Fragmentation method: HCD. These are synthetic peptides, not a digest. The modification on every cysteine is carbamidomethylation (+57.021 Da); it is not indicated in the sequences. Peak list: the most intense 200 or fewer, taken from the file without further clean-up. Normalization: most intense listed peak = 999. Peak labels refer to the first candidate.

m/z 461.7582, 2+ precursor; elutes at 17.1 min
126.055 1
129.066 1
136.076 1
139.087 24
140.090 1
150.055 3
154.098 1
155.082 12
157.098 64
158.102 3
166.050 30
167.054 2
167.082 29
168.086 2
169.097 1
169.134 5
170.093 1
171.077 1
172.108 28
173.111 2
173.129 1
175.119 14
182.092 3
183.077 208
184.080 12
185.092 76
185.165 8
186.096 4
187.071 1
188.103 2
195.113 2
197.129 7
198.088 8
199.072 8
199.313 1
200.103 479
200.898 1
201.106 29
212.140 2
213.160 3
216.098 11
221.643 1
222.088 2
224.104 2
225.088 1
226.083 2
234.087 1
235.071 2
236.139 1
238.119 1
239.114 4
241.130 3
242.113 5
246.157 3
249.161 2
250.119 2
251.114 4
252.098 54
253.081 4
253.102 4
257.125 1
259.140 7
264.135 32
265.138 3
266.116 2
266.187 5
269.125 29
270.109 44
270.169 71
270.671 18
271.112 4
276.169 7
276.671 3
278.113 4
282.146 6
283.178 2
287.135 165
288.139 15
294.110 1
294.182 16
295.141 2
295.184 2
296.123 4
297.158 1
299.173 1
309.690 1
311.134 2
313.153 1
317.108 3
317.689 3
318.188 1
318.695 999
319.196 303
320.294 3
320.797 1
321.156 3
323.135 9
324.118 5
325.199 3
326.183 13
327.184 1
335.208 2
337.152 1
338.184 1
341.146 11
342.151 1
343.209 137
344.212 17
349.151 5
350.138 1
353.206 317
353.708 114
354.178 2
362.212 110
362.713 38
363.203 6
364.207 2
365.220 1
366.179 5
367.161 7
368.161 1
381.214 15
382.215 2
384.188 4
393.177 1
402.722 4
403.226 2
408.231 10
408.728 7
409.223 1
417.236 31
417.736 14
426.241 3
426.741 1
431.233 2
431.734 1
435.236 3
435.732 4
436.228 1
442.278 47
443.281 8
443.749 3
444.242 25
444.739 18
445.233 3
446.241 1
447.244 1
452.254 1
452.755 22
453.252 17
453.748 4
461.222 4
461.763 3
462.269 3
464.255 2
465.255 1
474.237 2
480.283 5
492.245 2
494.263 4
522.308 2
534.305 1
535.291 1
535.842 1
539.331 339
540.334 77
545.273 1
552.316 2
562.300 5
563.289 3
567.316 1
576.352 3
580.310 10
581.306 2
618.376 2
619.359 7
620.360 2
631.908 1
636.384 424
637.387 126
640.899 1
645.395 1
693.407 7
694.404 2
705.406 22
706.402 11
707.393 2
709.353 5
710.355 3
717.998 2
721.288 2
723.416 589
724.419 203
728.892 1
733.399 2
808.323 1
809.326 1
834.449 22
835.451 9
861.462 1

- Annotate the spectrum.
  y1+: 175.12
y2+: 246.16
y3+: 343.21
y4+: 442.28
y4++: 221.64
y5+: 539.33
y5++: 270.17
y6+: 636.38
y6++: 318.70
y7+: 723.42
y7++: 362.21
y8++: 426.24
b2+: 200.10
b3+: 287.14
b4+: 384.19
b6+: 580.31
y3-H2O+: 325.20
y3-NH3+: 326.18
y5-NH3+: 522.31
y6-NH3+: 619.36
y7-H2O+: 705.41
y7-H2O++: 353.21
y8-NH3+: 834.45
y8-H2O++: 417.24
b2-H2O+: 182.09
b2-NH3+: 183.08
b3-H2O+: 269.13
b3-NH3+: 270.11
b4-H2O+: 366.18
b4-NH3+: 367.16
b6-H2O+: 562.30
b6-NH3+: 563.29
a2+: 172.11
a3+: 259.14
a6+: 552.32
precursor-H2O++: 452.76
internal SP-CO: 157.10
internal SP-H2O: 167.08
internal PA: 169.10
internal PV-CO: 169.13
internal SP: 185.09
internal QS-CO: 188.10
internal PP: 195.11
internal PV: 197.13
internal QS-H2O: 198.09
internal QS: 216.10
internal SPP-H2O: 264.14
internal SPP: 282.15
internal PPV: 294.18
internal QSP-H2O: 295.14
internal QSP: 313.15
internal PVPA: 365.22
internal SPPV: 381.21
internal PPVPA: 462.27
internal SP-CO iso1: 158.10
internal SP-H2O iso1: 168.09
a2+ iso1: 173.11
b2-NH3+ iso1: 184.08
internal SP iso1: 186.10
b2+ iso1: 201.11
internal SPP-H2O iso1: 265.14
y5++ iso1: 270.67
b3-NH3+ iso1: 271.11
b3+ iso1: 288.14
internal PPV iso1: 295.18
y6++ iso1: 319.20
y3-NH3+ iso1: 327.18
y3+ iso1: 344.21
y7-H2O++ iso1: 353.71
y7++ iso1: 362.71
b4-NH3+ iso1: 368.16
internal SPPV iso1: 382.22
y8-H2O++ iso1: 417.74
y8++ iso1: 426.74
y4+ iso1: 443.28
precursor-H2O++ iso1: 453.25
y5+ iso1: 540.33
y6-NH3+ iso1: 620.36
y6+ iso1: 637.39
y7-H2O+ iso1: 706.40
y7+ iso1: 724.42
y8-NH3+ iso1: 835.45

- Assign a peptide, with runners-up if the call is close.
  AQSPPVPAR (confidence 0.99)

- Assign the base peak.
  What appears at m/z 318.695 is y6++, namely the last 6 residues (PPVPAR), charge 2+.

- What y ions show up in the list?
  y1, y2, y3, y4, y5, y6, y7 and y8.

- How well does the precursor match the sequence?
  The calculated value is m/z 461.7589, and the resulting error is -1.5 ppm.

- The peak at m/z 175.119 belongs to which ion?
  It is y1+ at m/z 175.119: the last residue (R), charge 1+.